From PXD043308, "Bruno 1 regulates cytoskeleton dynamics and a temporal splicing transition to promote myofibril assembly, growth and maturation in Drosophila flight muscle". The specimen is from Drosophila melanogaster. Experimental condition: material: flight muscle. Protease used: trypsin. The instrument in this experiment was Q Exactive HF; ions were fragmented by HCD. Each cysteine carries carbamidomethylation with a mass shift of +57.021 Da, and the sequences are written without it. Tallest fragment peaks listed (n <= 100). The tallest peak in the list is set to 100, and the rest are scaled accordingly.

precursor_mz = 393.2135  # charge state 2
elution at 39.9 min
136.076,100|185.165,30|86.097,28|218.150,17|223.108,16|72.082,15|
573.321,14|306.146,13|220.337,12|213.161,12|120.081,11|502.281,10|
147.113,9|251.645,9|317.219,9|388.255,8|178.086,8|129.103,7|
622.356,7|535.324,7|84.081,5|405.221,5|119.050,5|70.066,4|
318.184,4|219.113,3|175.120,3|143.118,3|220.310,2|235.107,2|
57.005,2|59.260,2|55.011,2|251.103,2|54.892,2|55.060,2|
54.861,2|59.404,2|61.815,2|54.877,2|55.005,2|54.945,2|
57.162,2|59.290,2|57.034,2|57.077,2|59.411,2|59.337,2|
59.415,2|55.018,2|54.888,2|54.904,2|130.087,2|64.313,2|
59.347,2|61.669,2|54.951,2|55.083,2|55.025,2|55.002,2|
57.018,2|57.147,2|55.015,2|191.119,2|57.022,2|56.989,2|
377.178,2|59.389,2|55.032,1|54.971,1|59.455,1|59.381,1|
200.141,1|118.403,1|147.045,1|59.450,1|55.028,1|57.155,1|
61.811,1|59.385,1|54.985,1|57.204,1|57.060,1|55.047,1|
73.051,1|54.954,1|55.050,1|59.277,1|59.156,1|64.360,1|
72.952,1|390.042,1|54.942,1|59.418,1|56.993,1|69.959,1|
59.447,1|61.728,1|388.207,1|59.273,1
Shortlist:
- YSFAVAK, probability 0.99
Modifications: none | Elemental formula: C38H56N8O10 | Calculated monoisotopic mass: 784.4119 Da | Mass error: +0.6 ppm | Backbone bonds with an ion: 6 of 6 | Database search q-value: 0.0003 | Protein: Bent, isoform F (bt, D1YSG0) | Neutral mass: 784.412 Da
Peak identities:
147.113,y1
218.150,y2
317.219,y3
388.255,y4
535.324,y5
622.356,y6
251.103,b2
129.103,y1-H2O
130.087,y1-NH3
200.141,y2-H2O
223.108,a2
191.119,int(FA-CO)
219.113,int(FA)
235.107,int(SF)
306.146,int(SFA)
318.184,int(FAV)
72.082,Imm-V
84.081,Imm-K-NH3
120.081,Imm-F
136.076,Imm-Y